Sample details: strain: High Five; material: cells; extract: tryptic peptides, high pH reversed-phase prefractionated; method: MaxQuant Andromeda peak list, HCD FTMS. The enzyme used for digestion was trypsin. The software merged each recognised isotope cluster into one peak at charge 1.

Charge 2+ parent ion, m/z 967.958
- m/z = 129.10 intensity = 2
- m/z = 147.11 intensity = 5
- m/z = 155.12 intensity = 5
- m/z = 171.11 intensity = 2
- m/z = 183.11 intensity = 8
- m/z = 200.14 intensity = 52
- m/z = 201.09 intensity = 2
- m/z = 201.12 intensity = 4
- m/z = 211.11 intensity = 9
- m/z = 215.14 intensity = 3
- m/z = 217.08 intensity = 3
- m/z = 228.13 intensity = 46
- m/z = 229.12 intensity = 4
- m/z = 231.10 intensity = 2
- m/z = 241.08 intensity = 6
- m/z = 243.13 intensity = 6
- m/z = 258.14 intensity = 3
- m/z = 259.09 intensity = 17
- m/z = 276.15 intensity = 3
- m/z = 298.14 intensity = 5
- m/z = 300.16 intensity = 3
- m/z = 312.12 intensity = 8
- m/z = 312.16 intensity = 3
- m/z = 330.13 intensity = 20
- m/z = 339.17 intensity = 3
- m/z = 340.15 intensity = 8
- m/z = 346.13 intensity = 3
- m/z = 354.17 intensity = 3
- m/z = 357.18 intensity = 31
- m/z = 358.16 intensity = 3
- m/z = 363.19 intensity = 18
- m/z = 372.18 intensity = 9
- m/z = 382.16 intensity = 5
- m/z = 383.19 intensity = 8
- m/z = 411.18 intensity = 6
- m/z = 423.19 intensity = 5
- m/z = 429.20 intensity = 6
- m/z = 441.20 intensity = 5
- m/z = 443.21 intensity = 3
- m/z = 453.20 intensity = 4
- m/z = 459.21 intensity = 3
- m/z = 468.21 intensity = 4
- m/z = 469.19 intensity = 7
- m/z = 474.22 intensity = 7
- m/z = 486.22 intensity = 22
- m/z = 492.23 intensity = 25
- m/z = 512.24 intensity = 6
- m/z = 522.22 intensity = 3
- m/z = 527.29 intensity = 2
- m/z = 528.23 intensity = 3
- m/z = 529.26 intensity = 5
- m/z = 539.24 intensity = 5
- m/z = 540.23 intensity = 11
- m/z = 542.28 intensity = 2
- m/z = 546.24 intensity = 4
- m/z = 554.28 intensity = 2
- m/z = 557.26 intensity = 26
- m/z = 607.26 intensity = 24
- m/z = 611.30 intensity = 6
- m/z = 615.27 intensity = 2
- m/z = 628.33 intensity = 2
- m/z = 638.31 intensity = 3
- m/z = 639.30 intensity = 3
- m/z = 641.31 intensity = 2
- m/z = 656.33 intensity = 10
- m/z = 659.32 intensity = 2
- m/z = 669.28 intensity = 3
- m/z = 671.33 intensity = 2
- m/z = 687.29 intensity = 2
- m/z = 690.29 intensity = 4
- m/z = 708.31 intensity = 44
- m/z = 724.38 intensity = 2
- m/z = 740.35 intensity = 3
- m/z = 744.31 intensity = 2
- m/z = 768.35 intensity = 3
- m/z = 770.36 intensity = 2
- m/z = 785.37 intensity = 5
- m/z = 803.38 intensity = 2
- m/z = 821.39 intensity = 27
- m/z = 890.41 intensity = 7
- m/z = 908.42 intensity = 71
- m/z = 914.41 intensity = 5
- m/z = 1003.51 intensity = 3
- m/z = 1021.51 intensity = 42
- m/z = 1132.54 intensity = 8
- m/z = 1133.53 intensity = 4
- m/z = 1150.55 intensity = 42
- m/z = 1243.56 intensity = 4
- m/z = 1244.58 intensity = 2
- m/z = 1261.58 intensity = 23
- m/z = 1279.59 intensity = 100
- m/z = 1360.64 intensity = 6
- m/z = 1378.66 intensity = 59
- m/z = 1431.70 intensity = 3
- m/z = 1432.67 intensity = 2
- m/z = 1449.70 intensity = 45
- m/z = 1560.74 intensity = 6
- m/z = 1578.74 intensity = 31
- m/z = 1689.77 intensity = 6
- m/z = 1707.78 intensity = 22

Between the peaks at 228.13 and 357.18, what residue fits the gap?
The residue matching the gap of 129.05 is glutamate (E), residue mass 129.04.

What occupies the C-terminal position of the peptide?
K, lysine.

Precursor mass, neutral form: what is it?
1933.901 Da [(m/z − 1.00728) × 2].

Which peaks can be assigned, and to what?
y1 (147.11); y2 (276.15); y3 (363.19); y4 (492.23); y5 (607.26); y6 (708.31); y7 (821.39); y8 (908.42); y9 (1021.51); y10 (1150.55); y11 (1279.59); y12 (1378.66); y13 (1449.70); y14 (1578.74); y15 (1707.78); b2 (228.13); b3 (357.18); b4 (486.22); b5 (557.26); b6 (656.33); b7 (785.37); b8 (914.41); y1-H2O (129.10); y2-H2O (258.14); y4-H2O (474.22); y6-H2O (690.29); y7-H2O (803.38); y8-H2O (890.41); y10-H2O (1132.54); y10-NH3 (1133.53); y11-H2O (1261.58); y12-H2O (1360.64); y13-NH3 (1432.67); y14-H2O (1560.74); y15-H2O (1689.77); b2-NH3 (211.11); b3-H2O (339.17); b3-NH3 (340.15); b4-H2O (468.21); b4-NH3 (469.19); b5-H2O (539.24); b5-NH3 (540.23); b6-H2O (638.31); b6-NH3 (639.30); b7-NH3 (768.35); a2 (200.14); a5 (529.26); a6 (628.33); int. AV (171.11); int. LS-H2O (183.11); int. EA (201.09); int. LS (201.12); int. LT (215.14); int. TD (217.08); int. VE (229.12); int. EE-CO (231.10); int. EE-H2O (241.08); int. LE (243.13); int. EE (259.09); int. EAV (300.16); int. EEA-H2O (312.12); int. EEA (330.13); int. TDE (346.13); int. LEE-H2O (354.17); int. VEE (358.16); int. LEE (372.18); int. EEAV (429.20); int. LEEA (443.21)

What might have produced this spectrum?
* NLEEAVEELSLTDESEK, 0.99

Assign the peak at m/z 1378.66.
m/z 1378.66 represents y12, namely the last 12 residues (VEELSLTDESEK), charge 1+.